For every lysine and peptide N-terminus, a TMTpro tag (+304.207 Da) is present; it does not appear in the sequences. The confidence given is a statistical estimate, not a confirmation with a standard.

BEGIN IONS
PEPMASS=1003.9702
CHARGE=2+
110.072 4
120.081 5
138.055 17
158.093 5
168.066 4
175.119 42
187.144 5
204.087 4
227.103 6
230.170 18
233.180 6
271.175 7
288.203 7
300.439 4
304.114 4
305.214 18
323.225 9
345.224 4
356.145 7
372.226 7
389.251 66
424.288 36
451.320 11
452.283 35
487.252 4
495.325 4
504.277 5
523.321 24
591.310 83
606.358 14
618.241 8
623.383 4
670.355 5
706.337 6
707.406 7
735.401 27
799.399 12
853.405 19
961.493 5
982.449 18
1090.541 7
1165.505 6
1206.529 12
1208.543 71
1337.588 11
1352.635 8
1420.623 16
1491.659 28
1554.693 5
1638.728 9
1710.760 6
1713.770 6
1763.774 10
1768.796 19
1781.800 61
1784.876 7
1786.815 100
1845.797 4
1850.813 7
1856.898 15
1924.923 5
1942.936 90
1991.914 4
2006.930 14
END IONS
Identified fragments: 175.119 is y1, 288.203 is y2, 389.251 is y3, 504.277 is y4, 591.310 is y5, 706.337 is y6, 853.405 is y7, 982.449 is y8, 1208.543 is y10, 1337.588 is y11, 452.283 is b1, 523.321 is b2, 670.355 is b3, 799.399 is b4, 158.093 is y1-NH3, 271.175 is y2-NH3, 372.226 is y3-NH3, 487.252 is y4-NH3, 1420.623 is y12-CH4SO, 1491.659 is y13-CH4SO, 606.358 is b3-CH4SO, 735.401 is b4-CH4SO, 961.493 is b6-CH4SO, 1090.541 is b7-CH4SO, 1352.635 is b9-CH4SO, 1554.693 is b11-CH4SO, 424.288 is a1, 495.325 is a2, 2006.930 is precursor, 227.103 is internal-EP, 304.114 is internal-SDT, 356.145 is internal-EPE, 618.241 is internal-PEEFD, 120.081 is imm F, 305.214 is intact tag
Interpretation: FAM(+15.99)EPEEFDSDTLR
Conf.: 99%
Chemical formula: C81[13C]7H132N18[15N]2O31S; Monoisotopic mass: 2005.9264 Da; Mass error: -0.3 ppm; Explained intensity: 58%; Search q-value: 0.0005; Order not shown by the fragments: P5-E6

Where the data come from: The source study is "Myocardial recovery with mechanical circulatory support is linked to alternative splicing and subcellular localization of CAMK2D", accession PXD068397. Taxon: Homo sapiens. Proteins were proteolysed with trypsin. Spectra from Q Exactive HF-X. Note that fragments of known charge are reported as if singly charged.